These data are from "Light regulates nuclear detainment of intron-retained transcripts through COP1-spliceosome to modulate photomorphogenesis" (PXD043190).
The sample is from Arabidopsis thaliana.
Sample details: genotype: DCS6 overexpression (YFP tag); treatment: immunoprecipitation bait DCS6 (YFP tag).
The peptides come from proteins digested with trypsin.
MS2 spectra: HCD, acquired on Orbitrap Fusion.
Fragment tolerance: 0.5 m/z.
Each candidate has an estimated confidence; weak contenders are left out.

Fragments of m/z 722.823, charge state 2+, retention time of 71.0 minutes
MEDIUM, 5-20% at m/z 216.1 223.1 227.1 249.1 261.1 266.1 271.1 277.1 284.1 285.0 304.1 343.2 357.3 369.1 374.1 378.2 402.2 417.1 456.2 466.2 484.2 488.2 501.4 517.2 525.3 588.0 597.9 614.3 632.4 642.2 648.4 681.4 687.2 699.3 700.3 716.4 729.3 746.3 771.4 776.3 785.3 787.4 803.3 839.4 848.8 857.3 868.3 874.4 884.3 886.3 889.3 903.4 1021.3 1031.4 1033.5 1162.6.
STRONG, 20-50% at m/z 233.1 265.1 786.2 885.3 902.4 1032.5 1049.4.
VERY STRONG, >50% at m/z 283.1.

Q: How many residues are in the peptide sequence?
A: The peptide is 13 residues long.

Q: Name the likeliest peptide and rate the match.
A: SGAWDDNGVFIYT
Reliability: 99%

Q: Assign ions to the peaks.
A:
- 216.1: b3
- 265.1: y2-H2O
- 283.1: y2
- 374.1: a4
- 378.2: y3-H2O
- 402.2: b4
- 517.2: b5
- 525.3: y4-H2O
- 642.2: y5
- 699.3: y6
- 700.3: y6 isotope
- 729.3: b7-NH3
- 746.3: b7
- 785.3: b8-H2O
- 786.2: b8-NH3
- 787.4: b8-NH3 isotope
- 803.3: b8
- 884.3: b9-H2O
- 885.3: b9-NH3
- 886.3: b9-NH3 isotope
- 902.4: b9
- 903.4: b9 isotope
- 1021.3: a10
- 1031.4: b10-H2O
- 1032.5: b10-NH3
- 1033.5: b10-NH3 isotope
- 1049.4: b10
- 1162.6: b11

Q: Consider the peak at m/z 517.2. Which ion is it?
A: The annotation at m/z 517.2 is b5, which stands for the first 5 residues (SGAWD), charge 1+.

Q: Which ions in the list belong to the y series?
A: y2, y5 and y6.